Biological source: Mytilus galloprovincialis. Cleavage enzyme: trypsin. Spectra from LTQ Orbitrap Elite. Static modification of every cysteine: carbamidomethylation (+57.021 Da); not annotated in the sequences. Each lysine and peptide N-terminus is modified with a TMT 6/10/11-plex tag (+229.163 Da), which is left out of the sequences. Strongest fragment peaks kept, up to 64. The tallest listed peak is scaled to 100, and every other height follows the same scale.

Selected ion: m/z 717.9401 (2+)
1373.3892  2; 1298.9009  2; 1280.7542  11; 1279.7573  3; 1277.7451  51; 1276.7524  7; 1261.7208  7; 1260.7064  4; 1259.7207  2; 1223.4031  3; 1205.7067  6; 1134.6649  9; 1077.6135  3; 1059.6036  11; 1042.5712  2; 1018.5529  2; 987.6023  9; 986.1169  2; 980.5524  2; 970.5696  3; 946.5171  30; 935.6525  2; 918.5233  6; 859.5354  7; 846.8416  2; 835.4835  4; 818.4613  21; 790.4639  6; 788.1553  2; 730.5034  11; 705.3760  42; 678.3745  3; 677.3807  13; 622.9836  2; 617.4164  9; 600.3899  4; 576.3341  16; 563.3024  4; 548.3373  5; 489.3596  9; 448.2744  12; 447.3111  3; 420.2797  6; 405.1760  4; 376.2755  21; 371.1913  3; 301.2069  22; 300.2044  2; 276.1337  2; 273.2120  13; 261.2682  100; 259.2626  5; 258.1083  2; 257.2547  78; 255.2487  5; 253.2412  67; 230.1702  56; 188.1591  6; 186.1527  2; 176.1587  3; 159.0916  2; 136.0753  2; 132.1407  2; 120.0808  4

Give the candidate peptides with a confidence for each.
#1 AFQELQIK (almost certain)

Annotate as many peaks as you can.
120.0808 = immonium F; 230.1702 = cleaved tag; 273.2120 = a1; 301.2069 = b1; 371.1913 = QEL internal; 376.2755 = y1; 405.1760 = FQE internal; 420.2797 = a2; 448.2744 = b2; 489.3596 = y2; 548.3373 = a3; 576.3341 = b3; 600.3899 = y3-NH3; 617.4164 = y3; 677.3807 = a4; 705.3760 = b4; 730.5034 = y4; 790.4639 = a5; 818.4613 = b5; 918.5233 = a6; 946.5171 = b6; 970.5696 = y6-NH3; 987.6023 = y6; 1042.5712 = b7-NH3; 1059.6036 = b7; 1134.6649 = y7

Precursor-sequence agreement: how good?
With a calculated m/z of 717.9397, the error comes to +0.6 ppm.